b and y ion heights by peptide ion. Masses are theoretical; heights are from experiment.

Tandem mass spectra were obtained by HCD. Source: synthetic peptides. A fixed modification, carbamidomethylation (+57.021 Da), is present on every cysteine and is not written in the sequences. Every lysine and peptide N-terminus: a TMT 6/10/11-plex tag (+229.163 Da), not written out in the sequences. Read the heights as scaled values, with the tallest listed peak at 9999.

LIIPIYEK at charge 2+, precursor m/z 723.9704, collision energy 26
Mz 343.25 intensity 2400 ion b1
Mz 376.28 intensity 1500 ion y1
Mz 456.34 intensity 3701 ion b2
Mz 496.30 intensity 200 ion y6²⁺
Mz 505.32 intensity 600 ion y2
Mz 569.42 intensity 8900 ion b3
Mz 668.38 intensity 600 ion y3
Mz 779.56 intensity 500 ion b5
Mz 878.52 intensity 9999 ion y5
Mz 991.60 intensity 2600 ion y6
Mz 1071.67 intensity 900 ion b7
Mz 1104.69 intensity 2400 ion y7

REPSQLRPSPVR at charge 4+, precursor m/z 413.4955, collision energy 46
Mz 175.12 intensity 9999 ion y1
Mz 186.12 intensity 500 ion y3²⁺
Mz 193.64 intensity 3401 ion b1²⁺
Mz 258.16 intensity 1300 ion b2²⁺
Mz 274.19 intensity 800 ion y2
Mz 278.17 intensity 500 ion y5²⁺
Mz 306.69 intensity 500 ion b3²⁺
Mz 350.20 intensity 1300 ion b4²⁺
Mz 366.22 intensity 800 ion b7³⁺
Mz 371.24 intensity 3200 ion y3
Mz 386.27 intensity 700 ion b1
Mz 412.76 intensity 400 ion y7²⁺
Mz 414.23 intensity 2500 ion b5²⁺
Mz 458.27 intensity 1800 ion y4
Mz 470.77 intensity 900 ion b6²⁺
Mz 476.79 intensity 700 ion y8²⁺
Mz 515.31 intensity 200 ion b2
Mz 520.30 intensity 900 ion y9²⁺
Mz 548.82 intensity 200 ion b7²⁺
Mz 555.32 intensity 5698 ion y5
Mz 568.83 intensity 700 ion y10²⁺
Mz 699.40 intensity 500 ion b4
Mz 827.46 intensity 700 ion b5
Mz 940.54 intensity 300 ion b6

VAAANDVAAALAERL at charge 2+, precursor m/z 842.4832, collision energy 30
Mz 288.20 intensity 2800 ion y2
Mz 329.24 intensity 9999 ion b1
Mz 400.28 intensity 6098 ion b2
Mz 417.25 intensity 400 ion y3
Mz 488.28 intensity 900 ion y4
Mz 542.35 intensity 1899 ion b4
Mz 601.37 intensity 500 ion y5
Mz 656.39 intensity 800 ion b5
Mz 672.40 intensity 600 ion y6
Mz 743.44 intensity 700 ion y7
Mz 771.42 intensity 6000 ion b6
Mz 814.48 intensity 1500 ion y8
Mz 870.49 intensity 1400 ion b7
Mz 913.55 intensity 3100 ion y9
Mz 941.53 intensity 1000 ion b8
Mz 1012.56 intensity 900 ion b9
Mz 1083.60 intensity 800 ion b10
Mz 1142.62 intensity 600 ion y11
Mz 1213.65 intensity 900 ion y12
Mz 1284.69 intensity 1100 ion y13
Mz 1355.73 intensity 1100 ion y14

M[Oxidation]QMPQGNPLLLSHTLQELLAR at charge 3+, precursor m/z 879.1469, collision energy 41
Mz 175.12 intensity 3300 ion y1
Mz 246.16 intensity 800 ion y2
Mz 359.24 intensity 900 ion y3
Mz 377.21 intensity 800 ion b1
Mz 472.32 intensity 1899 ion y4
Mz 505.26 intensity 3798 ion b2
Mz 540.81 intensity 300 ion y9²⁺
Mz 601.37 intensity 900 ion y5
Mz 636.30 intensity 9999 ion b3
Mz 729.43 intensity 1500 ion y6
Mz 802.48 intensity 300 ion y14²⁺
Mz 842.51 intensity 2400 ion y7
Mz 861.42 intensity 900 ion b5
Mz 918.44 intensity 1000 ion b6
Mz 943.56 intensity 4299 ion y8
Mz 1032.48 intensity 3999 ion b7
Mz 1080.62 intensity 2500 ion y9
Mz 1167.65 intensity 4399 ion y10
Mz 1280.73 intensity 3000 ion y11
Mz 1393.82 intensity 2099 ion y12
Mz 1506.90 intensity 300 ion y13
Mz 1603.95 intensity 500 ion y14

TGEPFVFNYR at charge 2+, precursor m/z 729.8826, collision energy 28
Mz 175.12 intensity 3000 ion y1
Mz 331.22 intensity 2800 ion b1
Mz 338.18 intensity 800 ion y2
Mz 388.24 intensity 700 ion b2
Mz 452.23 intensity 500 ion y3
Mz 517.28 intensity 9999 ion b3
Mz 599.29 intensity 800 ion y4
Mz 614.33 intensity 400 ion b4
Mz 698.36 intensity 500 ion y5
Mz 761.40 intensity 2300 ion b5
Mz 845.43 intensity 200 ion y6
Mz 860.47 intensity 3200 ion b6
Mz 942.48 intensity 6098 ion y7
Mz 1007.54 intensity 1100 ion b7
Mz 1071.53 intensity 300 ion y8
Mz 1121.58 intensity 1100 ion b8
Mz 1128.55 intensity 1700 ion y9
Mz 1284.65 intensity 800 ion b9

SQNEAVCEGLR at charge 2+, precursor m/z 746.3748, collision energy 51
Mz 175.12 intensity 9999 ion y1
Mz 288.20 intensity 800 ion y2
Mz 317.20 intensity 4599 ion b1
Mz 345.22 intensity 3701 ion y3
Mz 445.26 intensity 4199 ion b2
Mz 474.27 intensity 600 ion y4
Mz 559.30 intensity 5600 ion b3
Mz 634.30 intensity 400 ion y5
Mz 688.35 intensity 6699 ion b4
Mz 733.37 intensity 200 ion y6
Mz 759.38 intensity 3000 ion b5
Mz 804.40 intensity 500 ion y7
Mz 858.45 intensity 400 ion b6

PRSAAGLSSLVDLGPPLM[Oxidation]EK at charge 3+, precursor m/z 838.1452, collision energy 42
Mz 376.28 intensity 6000 ion y1
Mz 383.22 intensity 400 ion y4²⁺
Mz 385.23 intensity 800 ion b6²⁺
Mz 431.75 intensity 1800 ion y5²⁺
Mz 441.77 intensity 1899 ion b7²⁺
Mz 480.28 intensity 3701 ion y6²⁺
Mz 483.32 intensity 300 ion b2
Mz 485.29 intensity 4399 ion b8²⁺
Mz 505.32 intensity 4399 ion y2
Mz 528.80 intensity 7997 ion b9²⁺
Mz 570.36 intensity 300 ion b3
Mz 585.35 intensity 3701 ion b10²⁺
Mz 634.88 intensity 1500 ion b11²⁺
Mz 641.39 intensity 200 ion b4
Mz 652.35 intensity 1899 ion y3
Mz 692.39 intensity 9999 ion b12²⁺
Mz 712.43 intensity 500 ion b5
Mz 765.44 intensity 700 ion y4
Mz 769.45 intensity 900 ion b6
Mz 777.45 intensity 500 ion b14²⁺
Mz 862.49 intensity 1899 ion y5
Mz 882.54 intensity 900 ion b7
Mz 959.54 intensity 1000 ion y6
Mz 969.57 intensity 900 ion b8
Mz 1016.56 intensity 600 ion y7
Mz 1056.60 intensity 2500 ion b9
Mz 1169.68 intensity 1000 ion b10
Mz 1383.78 intensity 3300 ion b12
Mz 1496.86 intensity 300 ion b13
Mz 1553.88 intensity 500 ion b14